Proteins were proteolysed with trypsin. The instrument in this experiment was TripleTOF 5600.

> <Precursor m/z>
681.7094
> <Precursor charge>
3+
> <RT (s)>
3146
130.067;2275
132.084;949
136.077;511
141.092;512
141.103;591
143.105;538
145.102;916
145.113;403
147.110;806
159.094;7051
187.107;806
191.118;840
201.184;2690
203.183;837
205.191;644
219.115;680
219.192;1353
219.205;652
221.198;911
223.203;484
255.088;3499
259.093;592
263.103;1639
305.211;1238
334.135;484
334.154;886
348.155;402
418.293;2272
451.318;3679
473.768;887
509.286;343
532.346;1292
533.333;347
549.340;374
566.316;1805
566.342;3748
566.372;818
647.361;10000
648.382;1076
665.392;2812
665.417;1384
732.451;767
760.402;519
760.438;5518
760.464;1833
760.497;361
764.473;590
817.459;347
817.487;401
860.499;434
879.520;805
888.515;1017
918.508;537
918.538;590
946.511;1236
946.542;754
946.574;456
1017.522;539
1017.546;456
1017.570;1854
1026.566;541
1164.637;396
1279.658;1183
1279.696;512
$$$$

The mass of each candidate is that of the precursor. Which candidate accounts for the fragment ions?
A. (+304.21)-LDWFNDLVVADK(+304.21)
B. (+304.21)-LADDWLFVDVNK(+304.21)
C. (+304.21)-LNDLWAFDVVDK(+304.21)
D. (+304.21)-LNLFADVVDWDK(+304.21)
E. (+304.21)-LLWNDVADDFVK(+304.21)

C, (+304.21)-LNDLWAFDVVDK(+304.21).

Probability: 99%
Identified fragments: y1 = 451.32, y2 = 566.34, y3 = 665.42, y4 = 764.47, y5 = 879.52, y6 = 1026.57, b1 = 418.29, b2 = 532.35, b3 = 647.36, b4 = 760.44, b5 = 946.54, b6 = 1017.57, b7 = 1164.64, b8 = 1279.66, y3-NH3 = 648.38, a4 = 732.45, a5 = 918.54, internal-AF-CO = 191.12, internal-AF = 219.12, internal-FD = 263.10, Imm-W = 159.09, whole tag = 305.21